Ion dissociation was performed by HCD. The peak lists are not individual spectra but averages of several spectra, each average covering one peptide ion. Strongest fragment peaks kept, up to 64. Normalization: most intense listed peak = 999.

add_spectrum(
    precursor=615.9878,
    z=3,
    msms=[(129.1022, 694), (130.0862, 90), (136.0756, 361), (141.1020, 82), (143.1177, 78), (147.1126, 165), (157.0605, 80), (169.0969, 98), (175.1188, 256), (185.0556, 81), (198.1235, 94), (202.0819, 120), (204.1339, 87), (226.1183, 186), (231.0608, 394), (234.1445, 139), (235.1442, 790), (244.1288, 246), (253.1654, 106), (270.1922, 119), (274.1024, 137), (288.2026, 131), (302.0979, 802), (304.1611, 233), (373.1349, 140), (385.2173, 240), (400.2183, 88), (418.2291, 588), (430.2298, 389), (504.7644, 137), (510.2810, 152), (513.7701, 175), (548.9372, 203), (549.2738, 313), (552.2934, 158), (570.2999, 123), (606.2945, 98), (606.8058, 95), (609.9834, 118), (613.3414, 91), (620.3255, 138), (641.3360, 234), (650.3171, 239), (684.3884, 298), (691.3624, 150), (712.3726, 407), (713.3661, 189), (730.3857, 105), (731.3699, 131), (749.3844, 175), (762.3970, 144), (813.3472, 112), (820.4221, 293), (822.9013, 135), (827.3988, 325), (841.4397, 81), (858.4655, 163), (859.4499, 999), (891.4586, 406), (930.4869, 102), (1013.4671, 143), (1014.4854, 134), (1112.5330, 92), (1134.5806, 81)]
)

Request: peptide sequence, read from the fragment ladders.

Charge 3+ and m/z 615.9878 put the neutral mass of the precursor at 1844.942 Da.

y series | from C-terminus | start H2O + H+ (19.018):
y1 147.1126: +128.0948 = K
y2 234.1445: +87.0319 = S
y4 418.2291: +184.0846 = tentatively P + S, order unknown
y5 549.2738: +131.0447 = M
y6 650.3171: +101.0433 = T
y7 749.3844: +99.0673 = V
y8 820.4221: +71.0377 = A
y9 891.4586: +71.0365 = A
y11 1134.5806: +243.1220 = tentatively D + K, or R + S, order unknown
Spacing between the final y ion and MH+: 711.37 = a gap, left open

Series: b; read from: N-terminus; start: a proton (1.007):
b2 270.1922: +269.1849 = tentatively L/I + R, order unknown
b3 385.2173: +115.0251 = possibly D
b5 570.2999: +185.0826 = tentatively A + N, or G + Q, order unknown
b6 641.3360: +71.0361 = A
b7 712.3726: +71.0366 = A
b8 827.3988: +115.0262 = possibly D

The complement of y 891.4586 lies 128.10 from b 827.3988: K

The steps fix [269.1849][115.0251][185.0826]AA[115.0262]KAAVTM[184.0846]SK, where a mass stands for residues that they leave open.

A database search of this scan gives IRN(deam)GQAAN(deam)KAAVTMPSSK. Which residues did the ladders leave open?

269.1849: IR, 269.185 by calculation
115.0251: N(deam), 115.027 by calculation
185.0826: GQ, 185.080 by calculation
115.0262: N(deam), 115.027 by calculation
184.0846: PS, 184.085 by calculation
Calculated mass 1844.941 Da; observed 1844.942 Da.

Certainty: 99%
Matched peaks: y1 at 147.11, y2 at 234.14, y4 at 418.23, y5 at 549.27, y6 at 650.32, y7 at 749.38, y8 at 820.42, y9 at 891.46, y10++ at 510.28, y11 at 1134.58, y15++ at 731.37, b2 at 270.19, b3 at 385.22, b5 at 570.30, b6 at 641.34, b7 at 712.37, b8 at 827.40, b10++ at 513.77, y1-H2O at 129.10, y1-NH3 at 130.09, y4-H2O at 400.22, b2-NH3 at 253.17, b5-H2O at 552.29, b10-H2O++ at 504.76, a6 at 613.34, precursor-H2O+++ at 609.98, b7 13C at 713.37